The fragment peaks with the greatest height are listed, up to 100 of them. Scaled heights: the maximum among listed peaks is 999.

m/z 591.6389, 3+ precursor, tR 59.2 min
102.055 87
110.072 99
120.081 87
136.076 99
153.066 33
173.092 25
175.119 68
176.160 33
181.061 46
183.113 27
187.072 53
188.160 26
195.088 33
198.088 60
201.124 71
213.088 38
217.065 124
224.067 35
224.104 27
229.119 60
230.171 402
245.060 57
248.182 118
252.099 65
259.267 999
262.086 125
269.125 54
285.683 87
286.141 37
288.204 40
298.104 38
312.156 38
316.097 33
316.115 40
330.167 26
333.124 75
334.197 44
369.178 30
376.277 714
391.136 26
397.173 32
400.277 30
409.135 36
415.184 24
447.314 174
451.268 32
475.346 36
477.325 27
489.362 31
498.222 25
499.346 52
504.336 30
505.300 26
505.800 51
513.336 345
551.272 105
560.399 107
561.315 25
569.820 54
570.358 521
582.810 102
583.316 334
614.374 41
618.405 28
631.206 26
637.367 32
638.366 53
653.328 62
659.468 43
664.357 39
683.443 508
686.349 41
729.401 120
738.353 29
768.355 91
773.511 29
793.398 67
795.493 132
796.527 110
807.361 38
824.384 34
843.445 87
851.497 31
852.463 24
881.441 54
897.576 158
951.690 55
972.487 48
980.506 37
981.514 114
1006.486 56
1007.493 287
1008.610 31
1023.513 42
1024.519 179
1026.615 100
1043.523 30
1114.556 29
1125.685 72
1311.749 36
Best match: M[+15.9949]NAEGEVETILGHK[+229.1629]
Match probability: 99%
Close rivals: n/a
Mods: oxidation on M1 and a TMT 6/10/11-plex tag on K14
Monoisotopic mass: 1771.8977 Da
Error: -1.6 ppm
Backbone bonds with an ion: 11 of 13
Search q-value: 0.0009
From protein: Ribonuclease R (rnr, O32231)
Organism: Bacillus subtilis
Neutral mass: 1771.895 Da
Stretches of unproven order: M1-N2, G5-E6
Peak identities: 376.28: y1, 570.36: y3, 683.44: y4, 230.17: whole tag, 513.34: y2, 897.58: y6, 262.09: b2, 796.53: y5, 1026.62: y7, 110.07: imm(H), 285.68: y3^2, 102.06: imm(E), 333.12: b3, 1125.69: y8, 198.09: b2-CH4SO, 245.06: b2-NH3, 269.13: b3-CH4SO, 316.12: int EGE, 298.10: int EGE-H2O, 312.16: int VET-H2O, 286.14: int GEV, 1311.75: y10, 316.10: b3-NH3, 1008.61: y7-H2O, 505.30: y7-NH3^2, 330.17: int VET, 631.21: b6-NH3, 415.18: int EGEV

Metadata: Sample organism: Bacillus subtilis PY79. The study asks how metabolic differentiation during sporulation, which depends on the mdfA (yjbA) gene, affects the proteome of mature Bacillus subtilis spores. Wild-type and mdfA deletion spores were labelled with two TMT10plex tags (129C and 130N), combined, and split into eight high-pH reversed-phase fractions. Recorded for this sample: strain: PY79; material: mature spores; extract: high pH reversed-phase peptide fraction; fraction: 1. Digestion protease: trypsin. MS used: Orbitrap Fusion.